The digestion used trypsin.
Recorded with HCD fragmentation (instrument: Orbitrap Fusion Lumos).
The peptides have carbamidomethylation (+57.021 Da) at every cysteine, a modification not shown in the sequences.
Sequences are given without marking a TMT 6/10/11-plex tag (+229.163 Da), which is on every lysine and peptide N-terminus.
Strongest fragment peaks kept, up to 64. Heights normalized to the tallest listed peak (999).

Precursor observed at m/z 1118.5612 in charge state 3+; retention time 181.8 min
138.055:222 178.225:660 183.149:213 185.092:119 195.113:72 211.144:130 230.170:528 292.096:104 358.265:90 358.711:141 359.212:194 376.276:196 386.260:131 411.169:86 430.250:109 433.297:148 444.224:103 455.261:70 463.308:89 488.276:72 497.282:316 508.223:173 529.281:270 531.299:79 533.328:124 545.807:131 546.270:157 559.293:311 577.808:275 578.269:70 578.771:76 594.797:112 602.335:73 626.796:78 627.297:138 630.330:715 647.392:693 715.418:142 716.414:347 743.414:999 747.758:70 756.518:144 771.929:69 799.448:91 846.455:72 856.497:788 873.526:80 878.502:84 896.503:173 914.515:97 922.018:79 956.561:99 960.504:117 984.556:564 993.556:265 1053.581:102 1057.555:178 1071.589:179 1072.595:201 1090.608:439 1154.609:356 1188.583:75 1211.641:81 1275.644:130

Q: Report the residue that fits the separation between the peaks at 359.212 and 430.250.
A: Measured gap 71.038 versus residue mass 71.037: a match to alanine (A).

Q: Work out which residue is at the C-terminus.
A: Residue: lysine (K).

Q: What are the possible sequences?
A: EAEALLQSM(+15.99)GLTTDSPIVPPPM(+15.99)S(+79.97)PSSK, probability 0.99

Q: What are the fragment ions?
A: 183.15 internal PI-CO, 185.09 internal SP, 195.11 internal PP, 211.14 internal PI, 230.17 cleaved tag, 292.10 internal SM(+15.99)G, 358.27 y1-H2O, 358.71 y5-H3PO4 2+, 359.21 b1, 376.28 y1, 430.25 b2, 463.31 y2, 529.28 y8-H3PO4 2+, 531.30 a3, 546.27 y8-CH4SO 2+, 559.29 b3, 577.81 y9-H3PO4 2+, 578.27 y8 2+, 578.77 y8 2+ isotope, 594.80 y9-CH4SO 2+, 602.34 a4, 626.80 y9 2+, 630.33 b4, 647.39 y4, 715.42 a5, 716.41 y5-H3PO4, 743.41 b5, 856.50 b6, 956.56 a7, 960.50 y7-H3PO4, 984.56 b7, 1053.58 b8-H2O, 1057.56 y8-H3PO4, 1071.59 b8, 1072.60 b8 isotope, 1154.61 y9-H3PO4, 1188.58 y9-CH4SO, 1211.64 b10-CH4SO, 1275.64 b10

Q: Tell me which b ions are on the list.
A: b1, b2, b3, b4, b5, b6, b7, b8 and b10.